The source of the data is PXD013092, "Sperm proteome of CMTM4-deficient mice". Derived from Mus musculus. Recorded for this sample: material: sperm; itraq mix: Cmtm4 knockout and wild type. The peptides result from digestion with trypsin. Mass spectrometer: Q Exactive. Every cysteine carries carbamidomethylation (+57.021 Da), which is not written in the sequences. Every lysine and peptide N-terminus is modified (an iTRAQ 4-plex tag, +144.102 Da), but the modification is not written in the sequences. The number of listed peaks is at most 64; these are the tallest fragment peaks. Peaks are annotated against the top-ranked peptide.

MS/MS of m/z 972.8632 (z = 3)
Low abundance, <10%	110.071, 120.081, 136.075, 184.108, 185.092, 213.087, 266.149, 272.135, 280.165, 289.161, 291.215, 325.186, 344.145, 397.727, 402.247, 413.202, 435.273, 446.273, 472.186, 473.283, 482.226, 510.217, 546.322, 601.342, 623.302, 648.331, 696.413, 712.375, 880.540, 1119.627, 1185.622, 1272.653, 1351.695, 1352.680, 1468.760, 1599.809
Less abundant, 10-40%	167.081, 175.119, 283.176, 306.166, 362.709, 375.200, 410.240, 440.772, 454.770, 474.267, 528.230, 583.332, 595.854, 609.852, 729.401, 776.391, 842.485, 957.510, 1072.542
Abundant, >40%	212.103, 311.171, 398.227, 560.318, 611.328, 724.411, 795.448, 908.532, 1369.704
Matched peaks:
mz,ion
175.119,y1
289.161,y2
402.247,y3
473.283,y4
601.342,y5
729.401,y6
842.485,y7
957.510,y8
1072.542,y9
1185.622,y10
1272.653,y11
1369.704,y12
1599.809,y14
375.200,b2
474.267,b3
611.328,b4
306.166,b4++
724.411,b5
362.709,b5++
795.448,b6
398.227,b6++
908.532,b7
454.770,b7++
1119.627,b9
560.318,b9++
609.852,b10++
272.135,y2-NH3
712.375,y6-NH3
1351.695,y12-H2O
1352.680,y12-NH3
446.273,a3
583.332,a4
696.413,a5
880.540,a7
167.081,internal-PS-H2O
184.108,internal-PN-CO
185.092,internal-PS
212.103,internal-PN
311.171,internal-PNV
325.186,internal-IPN
344.145,internal-LDD
410.240,internal-PNVV
413.202,internal-PSLD
435.273,internal-HLAI
528.230,internal-PSLDD
110.071,imm. H
Best candidate: TEVHLAIPNVVMVPSLDDIQQAINR (confidence 0.99)
Calculated mass: 2915.5661 Da
Explained intensity: 87%
Bond coverage: 21 of 24
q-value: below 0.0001
Organism: Mus musculus
Measured neutral mass: 2915.568 Da
Stretches of unproven order: T1-E2, P8-N9, M12-V13